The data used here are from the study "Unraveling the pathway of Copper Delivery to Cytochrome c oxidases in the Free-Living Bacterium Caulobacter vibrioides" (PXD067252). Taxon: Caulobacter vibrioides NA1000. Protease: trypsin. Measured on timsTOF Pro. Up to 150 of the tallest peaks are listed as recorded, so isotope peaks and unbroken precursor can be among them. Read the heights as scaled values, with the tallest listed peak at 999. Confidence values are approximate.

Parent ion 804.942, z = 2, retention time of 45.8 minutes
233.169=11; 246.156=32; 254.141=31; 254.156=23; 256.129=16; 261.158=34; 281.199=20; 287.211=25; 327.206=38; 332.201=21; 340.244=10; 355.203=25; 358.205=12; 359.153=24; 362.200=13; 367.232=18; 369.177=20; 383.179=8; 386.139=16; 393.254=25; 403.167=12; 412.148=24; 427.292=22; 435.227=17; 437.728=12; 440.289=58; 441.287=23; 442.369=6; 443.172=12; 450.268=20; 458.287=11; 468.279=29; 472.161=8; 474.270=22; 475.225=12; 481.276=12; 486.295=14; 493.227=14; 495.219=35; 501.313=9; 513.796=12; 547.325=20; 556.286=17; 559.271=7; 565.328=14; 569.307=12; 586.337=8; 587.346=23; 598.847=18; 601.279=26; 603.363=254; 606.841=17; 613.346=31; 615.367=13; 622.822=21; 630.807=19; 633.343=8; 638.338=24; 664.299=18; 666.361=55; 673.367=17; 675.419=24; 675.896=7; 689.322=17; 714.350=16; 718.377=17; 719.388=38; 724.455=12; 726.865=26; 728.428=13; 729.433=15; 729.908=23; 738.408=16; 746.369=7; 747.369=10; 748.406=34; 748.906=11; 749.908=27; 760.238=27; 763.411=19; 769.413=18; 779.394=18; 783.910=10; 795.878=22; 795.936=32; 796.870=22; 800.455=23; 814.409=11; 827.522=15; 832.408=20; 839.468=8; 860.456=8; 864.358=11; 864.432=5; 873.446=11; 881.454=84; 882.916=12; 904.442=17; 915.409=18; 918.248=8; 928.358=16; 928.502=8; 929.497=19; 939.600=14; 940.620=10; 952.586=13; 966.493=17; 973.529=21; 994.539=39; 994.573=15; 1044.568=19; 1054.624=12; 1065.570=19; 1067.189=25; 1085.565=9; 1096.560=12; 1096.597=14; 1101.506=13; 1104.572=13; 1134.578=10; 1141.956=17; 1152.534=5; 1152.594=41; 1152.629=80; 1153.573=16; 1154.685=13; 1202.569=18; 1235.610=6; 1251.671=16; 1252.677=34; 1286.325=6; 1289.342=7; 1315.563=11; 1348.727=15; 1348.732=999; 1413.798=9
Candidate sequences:
#1 LFPVGTLYDPFIAR 0.99
Modified residues: none
Matched intensity: 19%
Bonds covered: 9 of 13
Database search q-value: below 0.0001
Protein match: Pyruvate dehydrogenase E1 component (CCNA_01263, A0A0H3C7Q0)
Measured neutral mass: 1607.869 Da
Residues whose order the peaks leave open: G5-T6, P10-I12, A13-R14
Annotation: 233.169 = a2; 246.156 = y2; 261.158 = b2; 358.205 = b3; 586.337 = y5-NH3; 603.363 = y5; 666.361 = y12-NH3^2; 718.377 = y6; 728.428 = b7; 748.406 = y13^2; 748.906 = y13^2 13C; 795.936 = p-H2O^2; 864.432 = y7-NH3; 881.454 = y7; 994.539 = y8; 1085.565 = b10-H2O; 1134.578 = y10-H2O; 1152.594 = y10; 1251.671 = y11; 1348.727 = y12